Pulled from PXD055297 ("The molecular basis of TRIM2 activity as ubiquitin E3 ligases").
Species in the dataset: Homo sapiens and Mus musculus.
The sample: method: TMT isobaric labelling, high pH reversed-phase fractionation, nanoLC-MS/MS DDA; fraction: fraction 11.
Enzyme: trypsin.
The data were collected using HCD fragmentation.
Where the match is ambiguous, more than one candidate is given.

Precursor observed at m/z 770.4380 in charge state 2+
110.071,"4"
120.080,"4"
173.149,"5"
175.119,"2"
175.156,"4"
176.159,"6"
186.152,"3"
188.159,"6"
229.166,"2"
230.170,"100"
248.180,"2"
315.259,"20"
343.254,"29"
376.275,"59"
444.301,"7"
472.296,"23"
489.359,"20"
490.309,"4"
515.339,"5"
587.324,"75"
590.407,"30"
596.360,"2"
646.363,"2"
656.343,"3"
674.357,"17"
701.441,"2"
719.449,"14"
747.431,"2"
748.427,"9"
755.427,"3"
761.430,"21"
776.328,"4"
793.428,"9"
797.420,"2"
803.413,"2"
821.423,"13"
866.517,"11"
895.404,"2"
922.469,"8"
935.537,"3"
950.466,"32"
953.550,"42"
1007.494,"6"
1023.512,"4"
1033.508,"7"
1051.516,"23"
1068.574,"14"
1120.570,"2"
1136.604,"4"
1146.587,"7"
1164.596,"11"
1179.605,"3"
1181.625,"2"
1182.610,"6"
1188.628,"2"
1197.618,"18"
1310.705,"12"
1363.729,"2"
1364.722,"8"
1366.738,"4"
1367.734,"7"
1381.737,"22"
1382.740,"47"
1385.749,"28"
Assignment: [+229.1629]-LEDSFETLK[+229.1629]
Posterior probability: 0.99
Elemental formula: C64[13C]8H116N12[15N]2O22 | Share of listed intensity explained: 75% | Protein: Transmembrane and coiled-coil domains protein 1 (Tmcc1, Q69ZZ6) | Residues whose order the peaks leave open: none
Ion assignments: {"120.080": "F immonium", "230.170": "cleaved tag", "315.259": "a1", "343.254": "b1", "376.275": "y1", "444.301": "a2", "472.296": "b2", "489.359": "y2", "587.324": "b3", "590.407": "y3", "646.363": "a4", "656.343": "b4-H2O", "674.357": "b4", "701.441": "y4-H2O", "719.449": "y4", "761.430": "precursor-H2O++", "793.428": "a5", "803.413": "b5-H2O", "821.423": "b5", "866.517": "y5", "922.469": "a6", "935.537": "y6-H2O", "950.466": "b6", "953.550": "y6", "1023.512": "a7", "1033.508": "b7-H2O", "1051.516": "b7", "1068.574": "y7", "1136.604": "a8", "1146.587": "b8-H2O", "1164.596": "b8", "1179.605": "y8-H2O", "1197.618": "y8"}